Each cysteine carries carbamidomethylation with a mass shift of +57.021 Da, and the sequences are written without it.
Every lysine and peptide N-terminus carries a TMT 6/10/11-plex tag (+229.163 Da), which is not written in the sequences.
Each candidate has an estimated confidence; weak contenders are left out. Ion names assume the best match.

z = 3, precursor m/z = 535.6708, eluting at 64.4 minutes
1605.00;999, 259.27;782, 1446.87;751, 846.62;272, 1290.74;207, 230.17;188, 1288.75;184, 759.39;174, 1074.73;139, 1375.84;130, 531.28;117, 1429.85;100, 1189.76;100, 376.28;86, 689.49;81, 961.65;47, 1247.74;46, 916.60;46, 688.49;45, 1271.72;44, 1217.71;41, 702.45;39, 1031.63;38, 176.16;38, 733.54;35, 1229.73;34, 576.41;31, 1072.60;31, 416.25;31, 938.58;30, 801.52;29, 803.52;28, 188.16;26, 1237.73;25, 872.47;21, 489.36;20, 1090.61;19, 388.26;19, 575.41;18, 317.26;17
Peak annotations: 376.28 is y1+ | 733.54 is y2+ | 846.62 is y3+ | 961.65 is y4+ | 1074.73 is y5+ | 1189.76 is y6+ | 416.25 is b1+ | 531.28 is b2+ | 759.39 is b4+ | 872.47 is b5+ | 1229.73 is b6+ | 388.26 is a1+ | 1605.00 is parent+ | 230.17 is cleaved tag
Suggested sequence: WDIDIKK
Confidence in the match: possible
Alternatives: WDIDLKK, possible
The sequence fits with Ile and with Leu.
Neutral mass: 1603.991 Da

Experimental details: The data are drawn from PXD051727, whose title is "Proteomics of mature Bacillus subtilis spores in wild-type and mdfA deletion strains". Taxonomy: Bacillus subtilis PY79. Protein digestion was performed with trypsin. The peptides were measured on Orbitrap Fusion.